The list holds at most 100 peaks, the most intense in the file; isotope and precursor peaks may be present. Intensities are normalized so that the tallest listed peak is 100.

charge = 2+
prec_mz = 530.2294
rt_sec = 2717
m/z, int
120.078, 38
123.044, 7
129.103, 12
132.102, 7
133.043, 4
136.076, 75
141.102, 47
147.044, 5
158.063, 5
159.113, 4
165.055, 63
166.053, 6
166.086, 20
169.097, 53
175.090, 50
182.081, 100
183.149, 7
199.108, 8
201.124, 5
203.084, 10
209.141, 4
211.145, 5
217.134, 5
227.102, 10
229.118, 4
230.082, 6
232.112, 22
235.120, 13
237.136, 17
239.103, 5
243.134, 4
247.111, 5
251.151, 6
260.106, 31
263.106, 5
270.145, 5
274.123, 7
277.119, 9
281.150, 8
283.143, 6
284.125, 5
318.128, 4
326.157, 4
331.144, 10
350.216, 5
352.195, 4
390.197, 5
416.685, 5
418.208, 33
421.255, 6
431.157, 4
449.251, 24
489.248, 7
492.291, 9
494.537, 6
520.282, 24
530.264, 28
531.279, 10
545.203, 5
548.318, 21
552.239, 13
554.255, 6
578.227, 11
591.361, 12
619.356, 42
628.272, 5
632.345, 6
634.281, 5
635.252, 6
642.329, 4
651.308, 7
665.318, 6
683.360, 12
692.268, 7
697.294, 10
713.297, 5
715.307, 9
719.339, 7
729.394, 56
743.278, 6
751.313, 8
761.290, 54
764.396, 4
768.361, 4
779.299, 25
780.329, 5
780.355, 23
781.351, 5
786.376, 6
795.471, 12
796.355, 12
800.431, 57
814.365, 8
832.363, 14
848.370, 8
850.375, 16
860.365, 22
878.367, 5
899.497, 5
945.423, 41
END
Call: FPEGM[Oxidation]GGSVY
Certainty: very strong, 99%
Mods: oxidation on M5
Molecular formula: C47H66N10O16S
Calculated mass: 1058.4379 Da
Precursor mass error: +6.0 ppm
Matched intensity: 27%
Cleavages seen: 5 of 9
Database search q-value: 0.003
Precursor neutral mass: 1058.444 Da
Interpreted peaks: 120.078 (immonium F) | 136.076 (immonium Y) | 182.081 (y1) | 217.134 (a2) | 281.150 (y2) | 284.125 (internal-PEG) | 431.157 (internal-PEGM[Oxidation]) | 545.203 (internal-PEGM[Oxidation]GG) | 578.227 (b5) | 628.272 (b7-64) | 635.252 (b6) | 692.268 (b7) | 715.307 (b8-64) | 761.290 (b8-18) | 779.299 (b8) | 850.375 (a9) | 860.365 (b9-18) | 878.367 (b9)

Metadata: Taxon: Homo sapiens. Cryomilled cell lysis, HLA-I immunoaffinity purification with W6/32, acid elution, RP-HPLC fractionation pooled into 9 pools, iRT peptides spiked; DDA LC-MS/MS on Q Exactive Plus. Recorded for this sample: strain: C1R.B*35:01; material: B-lymphoblastoid cells; genotype: transfected with HLA-B*35:01; treatment: uninfected; extract: HLA class I peptides immunopurified with W6/32 antibody; fraction: pool 7. Data were acquired on peptides that had not been treated with a protease.